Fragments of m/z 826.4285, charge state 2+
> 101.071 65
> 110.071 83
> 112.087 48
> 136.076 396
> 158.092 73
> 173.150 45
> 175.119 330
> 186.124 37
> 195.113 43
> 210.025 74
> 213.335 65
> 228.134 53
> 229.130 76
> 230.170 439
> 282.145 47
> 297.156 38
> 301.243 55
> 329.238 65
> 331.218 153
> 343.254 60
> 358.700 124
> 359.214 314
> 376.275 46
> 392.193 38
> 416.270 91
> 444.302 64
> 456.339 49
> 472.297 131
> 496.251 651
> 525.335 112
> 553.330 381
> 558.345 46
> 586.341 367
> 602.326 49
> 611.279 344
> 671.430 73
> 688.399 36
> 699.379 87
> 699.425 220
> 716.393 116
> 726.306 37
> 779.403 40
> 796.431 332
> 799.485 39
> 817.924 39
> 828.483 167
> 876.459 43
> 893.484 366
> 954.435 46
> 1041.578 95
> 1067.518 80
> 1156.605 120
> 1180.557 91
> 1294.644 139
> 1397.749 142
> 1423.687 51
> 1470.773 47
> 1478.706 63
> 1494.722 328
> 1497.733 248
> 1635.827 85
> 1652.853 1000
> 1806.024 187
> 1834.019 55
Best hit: [TMT6plex]-ELNIQVDDSYAR
Chance of being right: 0.99
Not ruled out: none in contention
Formula: C68[13C]4H115N18[15N]O25; Theoretical neutral mass: 1650.8416 Da; Error: +0.5 ppm; Bonds covered: 8 of 11; Neutral mass: 1650.842 Da; Residues whose order the peaks leave open: Q5-V6, S9-A11
Annotation: 175.12: y(1) | 496.25: y(4) | 611.28: y(5) | 726.31: y(6) | 1180.56: y(10) | 359.21: b(1) | 472.30: b(2) | 586.34: b(3) | 699.43: b(4) | 1041.58: b(7) | 1156.61: b(8) | 158.09: y(1)-NH3 | 229.13: y(2)-NH3 | 392.19: y(3)-NH3 | 331.22: a(1) | 444.30: a(2) | 558.35: a(3) | 671.43: a(4) | 101.07: Q immonium | 112.09: R-NH3 immonium | 136.08: Y immonium | 230.17: whole tag

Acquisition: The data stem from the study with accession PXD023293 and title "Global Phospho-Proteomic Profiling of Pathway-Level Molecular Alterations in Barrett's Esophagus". Sample origin: Homo sapiens. Conditions of this sample: material: esophageal biopsy; multiplexed: Barrett's esophagus, paired adjacent normal and non-Barrett's control biopsies. The peptides result from digestion with trypsin. Source instrument: Q Exactive HF-X. Fragment m/z values are singly charged equivalents where a charge could be assigned, and as recorded otherwise.